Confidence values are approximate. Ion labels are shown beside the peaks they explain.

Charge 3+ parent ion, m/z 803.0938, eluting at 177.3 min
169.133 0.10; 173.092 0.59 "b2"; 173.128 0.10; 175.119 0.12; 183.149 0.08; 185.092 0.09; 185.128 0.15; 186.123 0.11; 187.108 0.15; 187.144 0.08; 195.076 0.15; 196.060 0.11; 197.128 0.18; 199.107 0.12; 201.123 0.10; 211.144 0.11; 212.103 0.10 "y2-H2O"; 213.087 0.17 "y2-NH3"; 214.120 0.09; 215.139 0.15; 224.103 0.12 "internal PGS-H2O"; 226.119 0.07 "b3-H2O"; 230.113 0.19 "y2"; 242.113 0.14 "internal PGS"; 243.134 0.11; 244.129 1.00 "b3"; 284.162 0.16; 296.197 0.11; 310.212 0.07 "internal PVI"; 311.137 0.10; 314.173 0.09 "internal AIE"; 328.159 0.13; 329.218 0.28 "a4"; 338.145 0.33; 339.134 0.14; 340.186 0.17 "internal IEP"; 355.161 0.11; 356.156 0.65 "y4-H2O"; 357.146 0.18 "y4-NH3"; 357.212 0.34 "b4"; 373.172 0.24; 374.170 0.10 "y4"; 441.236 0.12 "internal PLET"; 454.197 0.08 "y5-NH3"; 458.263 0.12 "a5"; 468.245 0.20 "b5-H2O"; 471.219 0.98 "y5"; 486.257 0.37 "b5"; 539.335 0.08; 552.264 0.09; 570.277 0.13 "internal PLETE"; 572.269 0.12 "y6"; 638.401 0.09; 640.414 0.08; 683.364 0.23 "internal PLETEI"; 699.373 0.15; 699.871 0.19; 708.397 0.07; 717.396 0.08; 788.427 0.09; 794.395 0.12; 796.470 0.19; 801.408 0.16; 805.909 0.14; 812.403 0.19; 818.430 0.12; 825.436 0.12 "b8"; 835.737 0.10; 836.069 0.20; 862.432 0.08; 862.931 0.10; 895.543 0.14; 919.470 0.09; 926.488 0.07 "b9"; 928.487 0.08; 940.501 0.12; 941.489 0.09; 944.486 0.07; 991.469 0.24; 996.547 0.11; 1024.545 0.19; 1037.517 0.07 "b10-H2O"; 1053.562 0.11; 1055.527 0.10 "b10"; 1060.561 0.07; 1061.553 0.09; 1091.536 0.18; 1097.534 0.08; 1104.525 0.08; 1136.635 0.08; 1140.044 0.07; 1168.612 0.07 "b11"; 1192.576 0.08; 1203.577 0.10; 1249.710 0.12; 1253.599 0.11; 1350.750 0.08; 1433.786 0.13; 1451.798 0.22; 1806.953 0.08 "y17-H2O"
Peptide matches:
1. TAAIEPLETEIEKPVITTPGSNP (prob. 99%)
Formula: C106H175N25O38
Calculated mass: 2406.2530 Da
Cleavages seen: 12 of 22
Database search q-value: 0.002

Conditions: Recorded for this sample: organism: Synechococcus; treatment: cyanophage infection. The protease used was trypsin. Setup: Q Exactive, HCD.